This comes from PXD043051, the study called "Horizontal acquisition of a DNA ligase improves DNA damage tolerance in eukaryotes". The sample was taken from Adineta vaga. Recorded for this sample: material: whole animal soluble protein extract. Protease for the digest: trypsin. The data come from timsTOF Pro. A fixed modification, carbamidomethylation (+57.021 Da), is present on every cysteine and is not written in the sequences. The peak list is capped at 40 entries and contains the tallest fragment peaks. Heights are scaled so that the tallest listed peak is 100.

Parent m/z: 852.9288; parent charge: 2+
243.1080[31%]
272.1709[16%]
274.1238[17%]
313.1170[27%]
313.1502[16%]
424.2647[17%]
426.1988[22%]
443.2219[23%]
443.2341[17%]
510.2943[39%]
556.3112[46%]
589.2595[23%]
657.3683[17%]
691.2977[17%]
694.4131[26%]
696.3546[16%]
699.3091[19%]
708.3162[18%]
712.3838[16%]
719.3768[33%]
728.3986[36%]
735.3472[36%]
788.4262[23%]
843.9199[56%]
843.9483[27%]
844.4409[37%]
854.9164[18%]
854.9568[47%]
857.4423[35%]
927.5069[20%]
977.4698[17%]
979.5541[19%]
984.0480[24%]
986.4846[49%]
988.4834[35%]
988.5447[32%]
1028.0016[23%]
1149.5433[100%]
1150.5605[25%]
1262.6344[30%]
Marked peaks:
243.11 → int. NQ
426.20 → b4-17
443.22 → b4
510.29 → y4
556.31 → b5
657.37 → y5
719.38 → b6
728.40 → y6
843.92 → precursor-18^2
857.44 → y7
977.47 → b8
986.48 → y8
1149.54 → y9
1262.63 → y10
Peptide call: ISNQLYEEAFSIYK
Confidence in the match: very strong, 99%
Mods: none
Molecular formula: C79H117N17O25
Precursor error: +1.4 ppm
Intensity explained: 47%
Cleavages seen: 7 of 13
Neutral mass: 1703.843 Da
Order not shown by the fragments: I1-Q4, S11-K14